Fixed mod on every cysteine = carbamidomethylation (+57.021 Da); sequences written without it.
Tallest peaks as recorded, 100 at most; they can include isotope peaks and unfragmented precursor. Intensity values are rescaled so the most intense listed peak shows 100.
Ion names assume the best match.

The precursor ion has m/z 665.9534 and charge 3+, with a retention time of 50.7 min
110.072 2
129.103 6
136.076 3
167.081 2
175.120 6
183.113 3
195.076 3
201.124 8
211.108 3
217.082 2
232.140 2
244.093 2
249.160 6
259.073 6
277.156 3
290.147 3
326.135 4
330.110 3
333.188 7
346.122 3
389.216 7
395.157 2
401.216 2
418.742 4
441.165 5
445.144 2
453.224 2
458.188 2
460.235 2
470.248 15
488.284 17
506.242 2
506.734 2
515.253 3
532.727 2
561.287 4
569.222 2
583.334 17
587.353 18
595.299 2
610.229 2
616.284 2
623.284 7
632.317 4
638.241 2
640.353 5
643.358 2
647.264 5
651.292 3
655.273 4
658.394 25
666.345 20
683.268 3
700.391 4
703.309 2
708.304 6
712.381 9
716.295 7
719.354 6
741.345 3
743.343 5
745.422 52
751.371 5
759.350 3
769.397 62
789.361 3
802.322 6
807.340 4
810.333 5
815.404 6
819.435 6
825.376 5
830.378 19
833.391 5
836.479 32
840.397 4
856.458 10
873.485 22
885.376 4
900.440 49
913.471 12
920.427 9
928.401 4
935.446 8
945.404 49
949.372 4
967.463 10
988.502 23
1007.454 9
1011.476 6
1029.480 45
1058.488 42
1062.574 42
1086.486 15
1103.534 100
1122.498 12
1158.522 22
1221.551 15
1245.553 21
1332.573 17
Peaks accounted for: 175.120: y1 | 232.140: y2 | 333.188: y3 | 470.248: y4 | 583.334: y5 | 712.381: y6 | 769.397: y7 | 900.440: y8 | 1029.480: y9 | 1158.522: y10 | 1245.553: y11 | 623.284: y11^2 | 1332.573: y12 | 453.224: y4-NH3 | 1011.476: y9-H2O | 506.242: y9-H2O^2 | 506.734: y9-NH3^2 | 259.073: b2-NH3 | 330.110: b3-NH3 | 445.144: b4-NH3 | 949.372: b9-H2O | 110.072: imm H
Peptide: QM(+15.99)ADTTSSEEMGELHTGR, 99%
PTMs: oxidation on M2
Elemental formula: C77H126N24O34S2
Theoretical neutral mass: 1994.8310 Da
Mass error: +3.7 ppm
Intensity explained: 28%
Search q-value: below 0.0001
From protein: Tsp1 domain TSP12 (Precursor),related protein (BN1205_109500, V5BDH0)
Taxon: Toxoplasma gondii
Stretches of unproven order: Q1-T6
Looks chimeric with: EVDDQSAVVVDR, 2+, precursor 666.33. Ions: 290.147: y2 | 389.216: y3 | 488.284: y4 | 587.353: y5 | 658.394: y6 | 745.422: y7 | 873.485: y8 | 988.502: y9 | 1103.534: y10

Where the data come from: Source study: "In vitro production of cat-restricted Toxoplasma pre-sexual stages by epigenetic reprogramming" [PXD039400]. The study's record names Homo sapiens and Toxoplasma gondii RH. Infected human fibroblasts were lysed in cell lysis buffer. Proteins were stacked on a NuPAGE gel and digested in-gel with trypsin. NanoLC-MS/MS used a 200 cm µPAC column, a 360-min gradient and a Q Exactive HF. The sample: strain: RH AP2XII-1 mAID / AP2XI-2 mAID; material: infected human foreskin fibroblast cells; genotype: AP2XII-1 and AP2XI-2 conditional double knockdown (auxin-inducible degron); treatment: indole-3-acetic acid (AP2 depletion); time: 48 h; medium: DMEM with 10% fetal bovine serum. Digestion enzyme: trypsin. The instrument was Q Exactive HF.